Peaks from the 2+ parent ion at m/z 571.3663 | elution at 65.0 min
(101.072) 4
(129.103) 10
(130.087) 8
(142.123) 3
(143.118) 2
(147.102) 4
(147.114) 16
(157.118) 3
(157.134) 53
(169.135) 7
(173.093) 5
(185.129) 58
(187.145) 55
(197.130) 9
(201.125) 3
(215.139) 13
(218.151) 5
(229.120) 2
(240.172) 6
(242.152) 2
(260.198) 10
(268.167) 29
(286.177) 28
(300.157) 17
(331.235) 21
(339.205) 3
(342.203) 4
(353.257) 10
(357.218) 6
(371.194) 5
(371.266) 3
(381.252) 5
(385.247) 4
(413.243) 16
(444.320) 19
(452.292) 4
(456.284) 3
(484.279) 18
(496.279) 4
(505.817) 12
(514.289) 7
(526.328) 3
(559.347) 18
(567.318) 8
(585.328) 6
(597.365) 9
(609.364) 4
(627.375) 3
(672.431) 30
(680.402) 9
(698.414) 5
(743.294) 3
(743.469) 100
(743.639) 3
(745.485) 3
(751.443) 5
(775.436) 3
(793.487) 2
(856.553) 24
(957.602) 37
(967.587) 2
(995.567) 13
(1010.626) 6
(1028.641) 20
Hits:
1) IATIALDIALK (0.99)
Modifications: none; Molecular formula: C53H96N12O15; Error: +5.5 ppm; Explained intensity: 80%; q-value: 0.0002; Residues whose order the peaks leave open: none
Assigned peaks:
y1	147.114
y2	260.198
y3	331.235
y4	444.320
y5	559.347
y6	672.431
y7	743.469
y8	856.553
y9	957.602
y10	1028.641
b2	185.129
b3	286.177
b7	698.414
y1-H2O	129.103
y1-NH3	130.087
y10-H2O	1010.626
y10-H2O²⁺	505.817
b3-H2O	268.167
b4-H2O	381.252
b5-H2O	452.292
b7-H2O	680.402
b8-H2O	793.487
a2	157.134
int(AT)	173.093
int(TI-CO)	187.145
int(TI-H2O)	197.130
int(LD-CO)	201.125
int(TI)	215.139
int(LD)	229.120
int(ALD)	300.157
int(LDI)	342.203
int(IALD)	413.243

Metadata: In terms of species, the sample is from Saccharomyces cerevisiae. Sample conditions: material: mitochondria; genotype: fmp40 deletion; method: Orbitrap Exploris 480, DDA positive mode. Enzymatic digestion was performed using trypsin. Note that fragmentation was by HCD.